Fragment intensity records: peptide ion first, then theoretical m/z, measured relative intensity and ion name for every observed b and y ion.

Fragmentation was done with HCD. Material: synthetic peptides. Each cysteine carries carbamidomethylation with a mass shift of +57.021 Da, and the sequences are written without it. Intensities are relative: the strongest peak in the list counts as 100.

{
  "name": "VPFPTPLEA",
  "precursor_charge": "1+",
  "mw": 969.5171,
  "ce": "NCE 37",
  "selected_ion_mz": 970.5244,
  "mz_values": [197.128,219.098,332.182,344.197,429.234,441.250,530.282,542.297,627.335,752.434,774.403,871.456,881.477],
  "intensity_values": [53,15,12,22,100,18,12,8,15,1,5,3,1],
  "ion": ["b2+","y2+","y3+","b3+","y4+","b4+","y5+","b5+","y6+","b7+","y7+","y8+","b8+"]
}

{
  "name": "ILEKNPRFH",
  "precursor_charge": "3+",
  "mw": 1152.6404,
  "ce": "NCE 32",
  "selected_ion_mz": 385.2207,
  "mz_values": [156.077,227.175,278.653,303.145,335.675,399.722,426.259,459.246,464.243,520.785,556.299,670.342,798.437,927.480],
  "intensity_values": [55,4,4,8,3,25,3,5,14,14,100,82,31,9],
  "ion": ["y1+","b2+","y4++","y2+","y5++","y6++","b7++","y3+","y7++","y8++","y4+","y5+","y6+","y7+"]
}

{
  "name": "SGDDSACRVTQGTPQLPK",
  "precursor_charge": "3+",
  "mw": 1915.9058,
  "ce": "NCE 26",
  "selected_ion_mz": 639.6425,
  "mz_values": [145.061,147.113,244.166,260.088,291.684,342.208,357.250,375.115,425.161,434.748,462.147,474.696,485.272,525.219,533.184,582.361,589.249,612.857,617.759,668.283,683.409,692.872,728.390,740.430,771.906,780.839,829.420,837.381,849.316,868.489,886.933,915.444,948.384,969.536,1049.432,1068.605,1177.490,1335.559],
  "intensity_values": [36,2,35,49,10,3,5,38,16,8,15,19,11,31,9,59,17,22,11,15,12,66,89,64,100,2,95,10,9,37,75,20,17,27,11,3,1,5],
  "ion": ["b2+","y1+","y2+","b3+","y5++","y6++","y3+","b4+","b8++","y8++","b5+","b9++","y9++","b10++","b6+","y5+","b11++","y11++","b12++","b13++","y6+","y12++","y13++","y7+","y14++","b15++","y15++","b16++","b8+","y8+","y16++","y17++","b9+","y9+","b10+","y10+","b11+","b13+"]
}

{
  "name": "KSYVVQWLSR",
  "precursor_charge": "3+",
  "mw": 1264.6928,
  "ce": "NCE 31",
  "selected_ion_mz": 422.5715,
  "mz_values": [175.119,216.134,262.151,375.235,379.198,478.266,561.314,577.334,689.373,705.393,788.441,891.472],
  "intensity_values": [19,6,41,58,8,56,100,27,27,9,1,1],
  "ion": ["y1+","b2+","y2+","y3+","b3+","b4+","y4+","b5+","y5+","b6+","y6+","b7+"]
}

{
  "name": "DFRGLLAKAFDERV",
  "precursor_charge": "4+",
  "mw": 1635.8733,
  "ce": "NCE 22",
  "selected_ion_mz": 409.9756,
  "mz_values": [118.086,263.103,350.198,403.230,432.732,458.933,468.251,476.225,507.956,518.257,524.793,589.309,665.325,736.362],
  "intensity_values": [6,12,19,14,19,51,96,13,24,11,100,44,14,32],
  "ion": ["y1+","b2+","y9+++","y3+","y7++","y12+++","y8++","b4+","y13+++","y4+","y9++","b5+","y5+","y6+"]
}

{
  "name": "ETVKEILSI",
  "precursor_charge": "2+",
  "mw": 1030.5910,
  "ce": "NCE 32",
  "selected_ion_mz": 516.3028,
  "mz_values": [132.102,219.134,231.098,330.166,332.218,458.261,587.304,700.388,702.440,801.508,813.472,900.504],
  "intensity_values": [56,100,5,2,3,8,16,30,4,3,9,6],
  "ion": ["y1+","y2+","b2+","b3+","y3+","b4+","b5+","b6+","y6+","y7+","b7+","b8+"]
}

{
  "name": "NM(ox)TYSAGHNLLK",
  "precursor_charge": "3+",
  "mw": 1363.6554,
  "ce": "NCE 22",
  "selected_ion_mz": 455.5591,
  "mz_values": [147.113,187.144,260.197,262.086,312.695,341.206,363.133,376.724,420.240,439.677,487.324,496.698,501.772,552.296,553.240,609.782,613.229,624.383,625.814,681.404,752.441,839.473,1105.473],
  "intensity_values": [12,1,3,33,4,6,2,8,25,1,6,3,46,100,4,2,1,2,20,6,4,14,1],
  "ion": ["y1+","y3++","y2+","b2+","y5++","y6++","b3+","y7++","y8++","b8++","y4+","b9++","y9++","y10++","b10++","b11++","b5+","y5+","y11++","y6+","y7+","y8+","b10+"]
}

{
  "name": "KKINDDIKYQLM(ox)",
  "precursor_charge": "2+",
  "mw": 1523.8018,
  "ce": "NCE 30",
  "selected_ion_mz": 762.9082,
  "mz_values": [166.053,257.197,279.137,370.281,406.223,407.196,478.282,484.324,559.814,570.259,599.351,623.843,680.385,698.354,698.861,714.378,811.438,827.462,926.465,955.557,1041.492,1118.620,1155.535,1246.679,1268.619,1359.763],
  "intensity_values": [86,53,100,44,3,16,5,9,14,19,22,40,74,33,41,32,20,44,13,24,10,18,21,17,19,3],
  "ion": ["y1+","b2+","y2+","b3+","y6++","y3+","b8++","b4+","b9++","y4+","b5+","b10++","b11++","y5+","y11++","b6+","y6+","b7+","y7+","b8+","y8+","b9+","y9+","b10+","y10+","b11+"]
}

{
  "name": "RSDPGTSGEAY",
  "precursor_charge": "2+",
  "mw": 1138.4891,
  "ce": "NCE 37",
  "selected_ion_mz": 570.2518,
  "mz_values": [182.081,244.140,253.118,257.124,307.648,359.167,379.675,444.196,456.220,513.242,614.289,701.321,758.343,781.336,887.385,958.422],
  "intensity_values": [73,3,27,2,2,100,1,1,2,11,15,14,37,1,88,23],
  "ion": ["y1+","b2+","y2+","b5++","b6++","b3+","b8++","b9++","b4+","b5+","b6+","b7+","b8+","y8+","b9+","b10+"]
}

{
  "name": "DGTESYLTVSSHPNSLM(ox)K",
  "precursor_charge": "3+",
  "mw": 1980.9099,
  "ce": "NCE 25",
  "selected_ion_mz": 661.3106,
  "mz_values": [147.113,173.056,274.103,294.148,403.146,465.229,490.178,508.745,558.279,608.307,608.803,665.345,705.360,746.877,790.393,854.914,905.438,929.451,1016.483,1115.551,1216.599],
  "intensity_values": [3,5,18,1,4,4,3,11,11,1,42,52,15,45,100,57,11,4,10,1,3],
  "ion": ["y1+","b2+","b3+","y2+","b4+","y8++","b5+","y9++","y10++","y5+","y11++","y12++","y6+","y13++","y14++","y15++","y16++","y8+","y9+","y10+","y11+"]
}

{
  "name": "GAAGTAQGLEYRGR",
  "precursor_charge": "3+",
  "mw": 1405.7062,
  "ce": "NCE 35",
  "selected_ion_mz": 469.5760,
  "mz_values": [129.066,175.119,200.103,232.140,257.124,276.156,358.172,397.219,425.730,489.759,525.278,551.305,575.802,604.313,639.831],
  "intensity_values": [36,31,14,5,5,12,4,15,24,31,49,5,26,100,81],
  "ion": ["b2+","y1+","b3+","y2+","b4+","y4++","b5+","y6++","y7++","y8++","y9++","y4+","y10++","y11++","y12++"]
}

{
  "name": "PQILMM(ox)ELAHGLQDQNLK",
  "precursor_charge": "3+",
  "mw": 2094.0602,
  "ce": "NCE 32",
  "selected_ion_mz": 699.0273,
  "mz_values": [147.113,226.119,260.197,339.203,374.240,452.287,502.298,526.778,617.325,745.384,756.877,797.392,822.398,858.468,859.405,878.940,915.489,935.482,999.511,1052.548,1123.585,1236.670],
  "intensity_values": [19,100,7,35,3,4,14,11,4,6,18,6,17,6,5,31,38,37,14,27,16,4],
  "ion": ["y1+","b2+","y2+","b3+","y3+","b4+","y4+","y9++","y5+","y6+","y13++","b14++","y14++","y7+","b7+","y15++","y8+","y16++","y17++","y9+","y10+","y11+"]
}

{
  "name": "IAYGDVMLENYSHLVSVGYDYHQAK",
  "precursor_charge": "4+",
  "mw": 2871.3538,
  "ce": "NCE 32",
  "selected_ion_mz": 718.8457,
  "mz_values": [147.113,185.128,218.150,323.669,346.208,483.267,584.275,646.331,758.881,761.358,802.397,883.928,896.932,924.421,940.950,981.442,1005.471,1062.013,1080.511,1127.533,1167.543,1263.092,1264.083,1266.611,1379.695,1516.754],
  "intensity_values": [15,100,9,15,23,26,8,55,11,26,12,24,9,14,24,75,57,85,13,74,78,23,17,33,31,9],
  "ion": ["y1+","b2+","y2+","y5++","y3+","y4+","y10++","y5+","y13++","y6+","y14++","y15++","b16++","y7+","y16++","y8+","y17++","y18++","y9+","y19++","y10+","y22++","b22++","y11+","y12+","y13+"]
}

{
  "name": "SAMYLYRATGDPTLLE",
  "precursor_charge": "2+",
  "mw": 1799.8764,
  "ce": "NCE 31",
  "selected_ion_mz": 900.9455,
  "mz_values": [148.060,159.076,261.145,290.117,374.229,453.180,566.264,572.329,615.285,663.811,714.335,729.328,770.877,857.429,885.429,956.466,1057.514,1072.563,1114.535,1229.562,1235.627,1326.615,1348.711,1427.662,1511.774,1540.746,1653.830],
  "intensity_values": [11,6,32,15,2,9,5,11,3,1,5,1,2,2,12,9,15,5,10,100,8,1,5,22,3,16,1],
  "ion": ["y1+","b2+","y2+","b3+","y3+","b4+","b5+","y5+","b11++","b12++","b13++","b6+","b14++","y15++","b7+","b8+","b9+","y10+","b10+","b11+","y11+","b12+","y12+","b13+","y13+","b14+","b15+"]
}